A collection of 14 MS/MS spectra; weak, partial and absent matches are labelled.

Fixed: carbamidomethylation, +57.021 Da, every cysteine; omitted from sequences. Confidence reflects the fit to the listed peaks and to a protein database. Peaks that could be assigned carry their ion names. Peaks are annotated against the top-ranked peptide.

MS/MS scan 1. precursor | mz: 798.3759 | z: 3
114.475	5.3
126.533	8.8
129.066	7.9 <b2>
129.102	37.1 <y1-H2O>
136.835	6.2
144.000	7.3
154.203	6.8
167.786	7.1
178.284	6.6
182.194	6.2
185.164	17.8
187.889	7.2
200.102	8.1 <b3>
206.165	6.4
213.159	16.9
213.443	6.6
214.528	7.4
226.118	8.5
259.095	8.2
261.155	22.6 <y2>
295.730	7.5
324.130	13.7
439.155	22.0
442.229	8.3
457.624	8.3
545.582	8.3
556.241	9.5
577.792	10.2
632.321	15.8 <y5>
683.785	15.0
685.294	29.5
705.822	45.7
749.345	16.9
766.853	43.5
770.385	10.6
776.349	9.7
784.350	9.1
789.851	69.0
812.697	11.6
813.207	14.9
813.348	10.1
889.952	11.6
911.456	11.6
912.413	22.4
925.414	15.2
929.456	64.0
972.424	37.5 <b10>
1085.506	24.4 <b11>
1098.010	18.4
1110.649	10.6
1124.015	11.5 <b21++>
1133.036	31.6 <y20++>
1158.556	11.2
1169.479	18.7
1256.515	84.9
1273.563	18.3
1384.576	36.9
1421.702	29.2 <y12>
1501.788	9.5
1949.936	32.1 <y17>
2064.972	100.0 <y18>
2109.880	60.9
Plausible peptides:
1. GAAEDGDKLDIGNTEM(ox)KLEENK, probability 90%
Modified residues: oxidation on M16
Theoretical neutral mass: 2392.1064 Da
Precursor mass error: -0.2 ppm
Matched intensity: 28%
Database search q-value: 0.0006
Organism: Mus musculus

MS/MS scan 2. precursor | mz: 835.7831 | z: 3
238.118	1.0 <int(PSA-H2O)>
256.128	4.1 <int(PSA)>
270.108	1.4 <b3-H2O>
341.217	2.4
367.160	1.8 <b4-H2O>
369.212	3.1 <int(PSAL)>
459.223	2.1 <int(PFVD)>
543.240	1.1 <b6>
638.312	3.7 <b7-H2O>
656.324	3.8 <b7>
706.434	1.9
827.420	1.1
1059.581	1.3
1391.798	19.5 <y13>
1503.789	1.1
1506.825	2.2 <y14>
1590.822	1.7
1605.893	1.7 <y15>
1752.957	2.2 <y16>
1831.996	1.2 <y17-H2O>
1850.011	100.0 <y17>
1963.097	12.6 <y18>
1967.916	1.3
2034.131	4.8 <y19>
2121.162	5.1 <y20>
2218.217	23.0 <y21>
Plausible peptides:
1. GTEPSALPFVDPNARPLAPEVSIK, probability 90%
Modified residues: none
Theoretical neutral mass: 2504.3275 Da
Precursor mass error: -0.0 ppm
Matched intensity: 95%
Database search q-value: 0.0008
Organism: Mus musculus

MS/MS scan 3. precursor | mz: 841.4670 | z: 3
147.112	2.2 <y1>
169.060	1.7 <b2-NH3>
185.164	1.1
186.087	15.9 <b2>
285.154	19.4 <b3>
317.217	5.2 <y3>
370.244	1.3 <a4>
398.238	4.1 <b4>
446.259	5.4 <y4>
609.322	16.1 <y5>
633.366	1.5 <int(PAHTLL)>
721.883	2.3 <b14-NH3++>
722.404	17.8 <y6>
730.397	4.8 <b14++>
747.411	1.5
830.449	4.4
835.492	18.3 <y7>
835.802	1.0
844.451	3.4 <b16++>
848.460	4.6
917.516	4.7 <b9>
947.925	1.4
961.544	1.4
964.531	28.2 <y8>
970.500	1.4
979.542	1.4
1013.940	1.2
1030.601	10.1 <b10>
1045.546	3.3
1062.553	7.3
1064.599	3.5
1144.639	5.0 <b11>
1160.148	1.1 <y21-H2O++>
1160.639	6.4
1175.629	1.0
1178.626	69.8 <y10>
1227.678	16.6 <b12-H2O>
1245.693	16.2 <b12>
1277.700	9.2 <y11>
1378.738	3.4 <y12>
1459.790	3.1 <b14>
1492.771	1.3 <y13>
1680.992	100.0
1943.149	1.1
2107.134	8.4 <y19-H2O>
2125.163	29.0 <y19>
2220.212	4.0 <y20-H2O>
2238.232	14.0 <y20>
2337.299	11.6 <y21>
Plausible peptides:
1. GQVLPAHTLLNTVDVELIYEGIK, probability 99%
Modified residues: none
Theoretical neutral mass: 2521.3792 Da
Precursor mass error: -0.0 ppm
Matched intensity: 71%
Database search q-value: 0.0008
Organism: Mus musculus

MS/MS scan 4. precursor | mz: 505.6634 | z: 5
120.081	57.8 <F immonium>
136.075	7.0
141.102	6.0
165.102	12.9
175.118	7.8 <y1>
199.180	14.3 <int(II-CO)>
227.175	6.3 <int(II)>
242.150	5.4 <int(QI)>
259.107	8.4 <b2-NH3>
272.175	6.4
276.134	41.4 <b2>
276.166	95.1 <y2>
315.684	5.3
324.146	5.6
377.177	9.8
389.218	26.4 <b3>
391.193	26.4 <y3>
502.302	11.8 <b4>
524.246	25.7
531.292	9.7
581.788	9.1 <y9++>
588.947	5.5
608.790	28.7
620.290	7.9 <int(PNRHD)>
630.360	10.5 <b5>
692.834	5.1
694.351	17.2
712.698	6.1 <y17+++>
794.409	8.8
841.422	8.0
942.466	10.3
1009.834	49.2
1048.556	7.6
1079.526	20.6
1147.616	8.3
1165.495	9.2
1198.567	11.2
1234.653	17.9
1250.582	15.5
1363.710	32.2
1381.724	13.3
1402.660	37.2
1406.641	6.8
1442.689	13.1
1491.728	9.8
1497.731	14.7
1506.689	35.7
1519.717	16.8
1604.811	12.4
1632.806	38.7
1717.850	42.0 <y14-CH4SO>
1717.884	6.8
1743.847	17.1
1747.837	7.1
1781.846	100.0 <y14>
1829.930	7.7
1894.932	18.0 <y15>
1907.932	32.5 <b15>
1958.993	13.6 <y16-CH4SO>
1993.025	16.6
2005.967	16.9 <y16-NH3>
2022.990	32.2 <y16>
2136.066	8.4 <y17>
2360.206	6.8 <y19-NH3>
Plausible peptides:
1. FQIIQLPNRHDFHM(ox)NILDTR, probability 99%
Modified residues: oxidation on M14
Theoretical neutral mass: 2523.2805 Da
Precursor mass error: +0.0 ppm
Matched intensity: 50%
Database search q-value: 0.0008
Organism: Mus musculus

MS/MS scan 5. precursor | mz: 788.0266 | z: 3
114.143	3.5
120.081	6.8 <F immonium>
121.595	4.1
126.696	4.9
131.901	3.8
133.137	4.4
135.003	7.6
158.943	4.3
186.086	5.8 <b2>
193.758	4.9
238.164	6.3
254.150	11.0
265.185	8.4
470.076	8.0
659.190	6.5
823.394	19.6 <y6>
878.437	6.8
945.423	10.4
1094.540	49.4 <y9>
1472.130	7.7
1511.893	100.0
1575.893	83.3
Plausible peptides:
1. NAFACFDEEAIGTIQEDYLR, probability 60%

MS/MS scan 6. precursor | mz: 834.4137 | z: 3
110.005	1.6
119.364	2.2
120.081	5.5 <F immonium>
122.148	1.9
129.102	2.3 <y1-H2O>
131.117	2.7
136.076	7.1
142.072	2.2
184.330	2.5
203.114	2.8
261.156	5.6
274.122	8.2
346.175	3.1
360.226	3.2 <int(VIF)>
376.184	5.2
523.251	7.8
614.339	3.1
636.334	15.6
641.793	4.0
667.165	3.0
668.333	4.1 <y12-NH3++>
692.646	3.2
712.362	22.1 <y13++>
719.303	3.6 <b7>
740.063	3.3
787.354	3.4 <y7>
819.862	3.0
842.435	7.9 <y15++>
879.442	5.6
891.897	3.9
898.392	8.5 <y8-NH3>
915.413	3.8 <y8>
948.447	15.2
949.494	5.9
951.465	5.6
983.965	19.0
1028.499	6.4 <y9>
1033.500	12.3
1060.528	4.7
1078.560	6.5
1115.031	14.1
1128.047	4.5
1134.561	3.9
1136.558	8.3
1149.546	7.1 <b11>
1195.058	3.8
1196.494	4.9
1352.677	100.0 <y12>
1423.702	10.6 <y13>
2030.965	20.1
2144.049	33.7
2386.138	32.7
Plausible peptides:
1. MDSSNLAVIFAPNLLQTSEGHEK, probability 90%
Modified residues: none
Theoretical neutral mass: 2500.2268 Da
Precursor mass error: -3.0 ppm
Matched intensity: 39%
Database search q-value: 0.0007
Organism: Mus musculus

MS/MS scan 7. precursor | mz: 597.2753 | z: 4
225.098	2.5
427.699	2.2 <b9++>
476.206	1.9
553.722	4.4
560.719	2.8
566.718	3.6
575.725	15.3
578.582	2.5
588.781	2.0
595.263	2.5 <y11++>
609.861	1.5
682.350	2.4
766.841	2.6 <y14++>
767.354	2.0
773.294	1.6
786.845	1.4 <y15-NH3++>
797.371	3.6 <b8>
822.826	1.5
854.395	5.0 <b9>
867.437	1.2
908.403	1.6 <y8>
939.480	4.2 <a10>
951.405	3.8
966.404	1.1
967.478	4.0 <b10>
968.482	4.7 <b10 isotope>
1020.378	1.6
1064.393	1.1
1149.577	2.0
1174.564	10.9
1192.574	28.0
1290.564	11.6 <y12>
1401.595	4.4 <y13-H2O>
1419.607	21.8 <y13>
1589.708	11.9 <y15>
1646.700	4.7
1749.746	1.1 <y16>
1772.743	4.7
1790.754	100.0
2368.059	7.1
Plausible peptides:
1. KGHGGLSCGLETSGHESNSTQSR, probability 90%
Modified residues: only the fixed ones
Theoretical neutral mass: 2385.0727 Da
Precursor mass error: -0.3 ppm
Matched intensity: 28%
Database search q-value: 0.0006
Organism: Homo sapiens

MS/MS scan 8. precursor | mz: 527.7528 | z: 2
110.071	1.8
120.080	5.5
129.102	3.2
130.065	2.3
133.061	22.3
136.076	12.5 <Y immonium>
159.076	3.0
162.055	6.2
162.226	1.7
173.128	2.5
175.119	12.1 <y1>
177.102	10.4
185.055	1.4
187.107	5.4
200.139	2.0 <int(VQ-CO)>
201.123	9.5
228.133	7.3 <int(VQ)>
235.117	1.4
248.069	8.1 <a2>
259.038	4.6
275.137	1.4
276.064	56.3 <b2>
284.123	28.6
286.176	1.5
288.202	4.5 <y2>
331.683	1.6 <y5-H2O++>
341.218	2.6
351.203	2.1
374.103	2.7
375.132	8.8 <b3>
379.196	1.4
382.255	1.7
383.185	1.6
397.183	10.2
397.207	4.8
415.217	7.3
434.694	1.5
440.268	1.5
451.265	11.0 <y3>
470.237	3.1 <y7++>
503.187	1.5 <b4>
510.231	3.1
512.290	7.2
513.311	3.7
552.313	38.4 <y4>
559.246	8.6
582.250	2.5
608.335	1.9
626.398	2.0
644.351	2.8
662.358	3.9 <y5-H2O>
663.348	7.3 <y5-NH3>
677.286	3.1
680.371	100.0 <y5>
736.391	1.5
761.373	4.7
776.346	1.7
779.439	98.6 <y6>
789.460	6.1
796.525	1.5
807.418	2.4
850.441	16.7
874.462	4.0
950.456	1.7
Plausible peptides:
1. DCVQTYIR, probability 99%
Modified residues: only the fixed ones
Theoretical neutral mass: 1053.4913 Da
Precursor mass error: -0.3 ppm
Matched intensity: 63%
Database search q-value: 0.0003
Organism: Mus musculus

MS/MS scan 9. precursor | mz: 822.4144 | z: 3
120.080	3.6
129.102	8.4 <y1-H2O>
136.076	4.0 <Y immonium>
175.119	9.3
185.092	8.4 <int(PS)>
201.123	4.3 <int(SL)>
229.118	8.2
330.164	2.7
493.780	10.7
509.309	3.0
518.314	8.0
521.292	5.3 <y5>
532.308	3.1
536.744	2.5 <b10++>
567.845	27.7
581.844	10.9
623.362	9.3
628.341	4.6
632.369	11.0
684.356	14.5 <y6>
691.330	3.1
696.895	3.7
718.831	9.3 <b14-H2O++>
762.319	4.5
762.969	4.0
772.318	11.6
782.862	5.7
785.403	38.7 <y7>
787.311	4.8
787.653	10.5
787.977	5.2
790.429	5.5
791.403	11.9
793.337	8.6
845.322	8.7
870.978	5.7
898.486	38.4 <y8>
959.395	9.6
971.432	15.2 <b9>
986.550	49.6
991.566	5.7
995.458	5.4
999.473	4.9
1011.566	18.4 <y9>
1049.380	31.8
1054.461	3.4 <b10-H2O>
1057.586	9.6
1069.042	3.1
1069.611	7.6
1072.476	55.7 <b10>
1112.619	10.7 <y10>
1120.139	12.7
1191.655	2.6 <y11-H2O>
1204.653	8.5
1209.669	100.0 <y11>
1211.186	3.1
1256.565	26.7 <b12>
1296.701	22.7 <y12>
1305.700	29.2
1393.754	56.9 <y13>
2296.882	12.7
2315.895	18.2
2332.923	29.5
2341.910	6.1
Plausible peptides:
1. IPSKDEDADTPSPTLLTYSSSLK, probability 90%
Modified residues: none
Theoretical neutral mass: 2464.2221 Da
Precursor mass error: -0.3 ppm
Matched intensity: 50%
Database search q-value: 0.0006
Organism: Mus musculus

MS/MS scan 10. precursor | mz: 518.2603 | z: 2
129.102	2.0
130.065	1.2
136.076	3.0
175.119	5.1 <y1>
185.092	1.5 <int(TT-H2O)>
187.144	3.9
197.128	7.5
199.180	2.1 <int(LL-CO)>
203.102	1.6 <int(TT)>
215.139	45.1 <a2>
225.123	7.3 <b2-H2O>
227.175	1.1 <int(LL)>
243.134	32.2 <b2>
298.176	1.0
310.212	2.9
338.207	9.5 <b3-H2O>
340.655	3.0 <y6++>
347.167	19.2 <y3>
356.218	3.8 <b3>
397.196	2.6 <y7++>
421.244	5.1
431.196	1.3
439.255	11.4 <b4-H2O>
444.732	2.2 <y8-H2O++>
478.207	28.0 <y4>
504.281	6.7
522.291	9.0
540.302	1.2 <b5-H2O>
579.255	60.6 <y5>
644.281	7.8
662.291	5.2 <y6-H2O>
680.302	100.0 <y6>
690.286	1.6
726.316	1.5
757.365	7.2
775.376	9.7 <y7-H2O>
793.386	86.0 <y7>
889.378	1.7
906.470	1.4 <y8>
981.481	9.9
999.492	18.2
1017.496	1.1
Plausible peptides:
1. ELLTTMGDR, probability 99%
Modified residues: none
Theoretical neutral mass: 1034.5066 Da
Precursor mass error: -0.6 ppm
Matched intensity: 83%
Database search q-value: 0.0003

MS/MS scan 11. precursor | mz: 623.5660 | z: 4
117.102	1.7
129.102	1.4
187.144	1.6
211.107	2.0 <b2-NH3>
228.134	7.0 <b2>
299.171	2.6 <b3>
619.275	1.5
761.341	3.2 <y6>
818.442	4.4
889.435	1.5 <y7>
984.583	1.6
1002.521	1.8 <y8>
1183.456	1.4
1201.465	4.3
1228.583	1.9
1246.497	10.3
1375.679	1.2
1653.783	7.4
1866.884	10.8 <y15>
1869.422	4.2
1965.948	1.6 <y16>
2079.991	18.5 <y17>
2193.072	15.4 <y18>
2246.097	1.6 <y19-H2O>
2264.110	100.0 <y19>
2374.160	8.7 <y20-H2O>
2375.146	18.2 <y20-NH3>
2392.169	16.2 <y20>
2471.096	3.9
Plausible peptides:
1. VQAINVSSRFEEEIKAEQEER, probability 90%
Modified residues: none
Theoretical neutral mass: 2490.2350 Da
Precursor mass error: -0.1 ppm
Matched intensity: 82%
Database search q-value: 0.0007
Organism: Mus musculus

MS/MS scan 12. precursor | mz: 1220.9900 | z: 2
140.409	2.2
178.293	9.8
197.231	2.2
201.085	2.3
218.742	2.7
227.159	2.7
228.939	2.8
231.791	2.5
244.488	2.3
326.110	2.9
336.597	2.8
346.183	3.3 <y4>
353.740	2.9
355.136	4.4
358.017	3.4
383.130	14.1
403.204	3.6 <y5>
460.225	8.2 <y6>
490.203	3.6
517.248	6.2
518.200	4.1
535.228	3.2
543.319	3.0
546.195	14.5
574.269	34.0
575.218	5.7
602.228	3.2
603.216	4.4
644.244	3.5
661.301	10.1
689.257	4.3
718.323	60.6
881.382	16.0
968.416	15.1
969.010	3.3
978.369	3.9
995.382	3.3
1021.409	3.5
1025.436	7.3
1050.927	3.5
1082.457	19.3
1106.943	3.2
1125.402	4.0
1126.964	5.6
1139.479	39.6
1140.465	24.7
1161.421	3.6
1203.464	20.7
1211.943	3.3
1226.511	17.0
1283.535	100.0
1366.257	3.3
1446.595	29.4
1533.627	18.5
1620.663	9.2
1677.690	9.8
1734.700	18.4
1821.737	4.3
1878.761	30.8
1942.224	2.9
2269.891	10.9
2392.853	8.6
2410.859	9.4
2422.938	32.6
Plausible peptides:
1. (ac)-MSCRQSSSSFWSSSSSCGGGGGR, probability 60%

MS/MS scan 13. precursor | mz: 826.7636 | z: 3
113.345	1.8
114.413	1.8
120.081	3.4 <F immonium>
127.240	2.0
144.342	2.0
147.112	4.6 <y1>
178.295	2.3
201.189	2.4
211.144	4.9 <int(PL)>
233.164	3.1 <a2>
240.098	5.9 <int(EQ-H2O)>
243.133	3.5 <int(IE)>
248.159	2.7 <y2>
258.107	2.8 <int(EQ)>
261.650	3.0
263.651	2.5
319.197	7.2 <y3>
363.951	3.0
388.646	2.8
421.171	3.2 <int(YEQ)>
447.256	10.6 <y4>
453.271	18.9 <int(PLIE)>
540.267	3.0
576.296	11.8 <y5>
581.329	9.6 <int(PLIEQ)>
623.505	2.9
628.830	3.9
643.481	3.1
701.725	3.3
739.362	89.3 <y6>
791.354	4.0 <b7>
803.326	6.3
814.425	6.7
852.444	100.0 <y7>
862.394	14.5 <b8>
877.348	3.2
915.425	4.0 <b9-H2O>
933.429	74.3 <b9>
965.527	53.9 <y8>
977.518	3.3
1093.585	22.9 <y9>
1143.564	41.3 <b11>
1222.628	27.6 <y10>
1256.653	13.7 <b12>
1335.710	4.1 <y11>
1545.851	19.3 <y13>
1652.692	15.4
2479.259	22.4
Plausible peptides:
1. IFGESEQAAPLIEQLIYEQATK, probability 99%
Modified residues: none
Theoretical neutral mass: 2477.2690 Da
Precursor mass error: -0.0 ppm
Matched intensity: 85%
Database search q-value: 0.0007

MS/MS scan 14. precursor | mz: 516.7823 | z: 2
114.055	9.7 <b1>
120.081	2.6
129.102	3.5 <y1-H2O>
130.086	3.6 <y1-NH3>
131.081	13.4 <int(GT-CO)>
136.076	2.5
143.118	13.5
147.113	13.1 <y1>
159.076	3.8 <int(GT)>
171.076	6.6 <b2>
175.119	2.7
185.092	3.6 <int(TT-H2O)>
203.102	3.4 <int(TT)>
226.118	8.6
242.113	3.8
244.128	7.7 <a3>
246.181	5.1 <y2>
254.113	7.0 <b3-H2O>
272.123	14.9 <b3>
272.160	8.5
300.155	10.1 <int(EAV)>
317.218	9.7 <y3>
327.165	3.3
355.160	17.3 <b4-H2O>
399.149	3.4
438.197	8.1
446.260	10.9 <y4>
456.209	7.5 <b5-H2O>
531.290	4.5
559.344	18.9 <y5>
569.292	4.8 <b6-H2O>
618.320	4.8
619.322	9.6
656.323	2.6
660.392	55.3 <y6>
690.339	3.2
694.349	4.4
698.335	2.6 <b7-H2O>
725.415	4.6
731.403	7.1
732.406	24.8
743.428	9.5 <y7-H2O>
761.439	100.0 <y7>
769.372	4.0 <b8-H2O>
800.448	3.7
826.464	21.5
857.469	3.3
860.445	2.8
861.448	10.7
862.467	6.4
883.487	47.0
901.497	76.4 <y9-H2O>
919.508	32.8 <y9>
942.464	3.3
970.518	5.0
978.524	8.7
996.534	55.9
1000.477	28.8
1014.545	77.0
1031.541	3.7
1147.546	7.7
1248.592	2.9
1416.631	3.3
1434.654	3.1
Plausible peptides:
1. (ac)-AGTTTIEAVK, probability 99%
Modified residues: acetylation on the N-terminus
Theoretical neutral mass: 1031.5499 Da
Precursor mass error: +0.2 ppm
Matched intensity: 52%
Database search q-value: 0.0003

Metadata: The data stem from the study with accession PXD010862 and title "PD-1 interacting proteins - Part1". The specimen is from Mus musculus. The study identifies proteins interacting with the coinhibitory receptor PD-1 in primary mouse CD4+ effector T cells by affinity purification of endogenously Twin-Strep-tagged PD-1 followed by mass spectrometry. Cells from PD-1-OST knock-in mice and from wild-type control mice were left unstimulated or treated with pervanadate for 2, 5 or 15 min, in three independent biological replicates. Enzyme used for proteolysis: trypsin. Instrument | Orbitrap Fusion Lumos. Peaks come from MaxQuant's processed lists, in which most multiply charged fragments are given as 1+.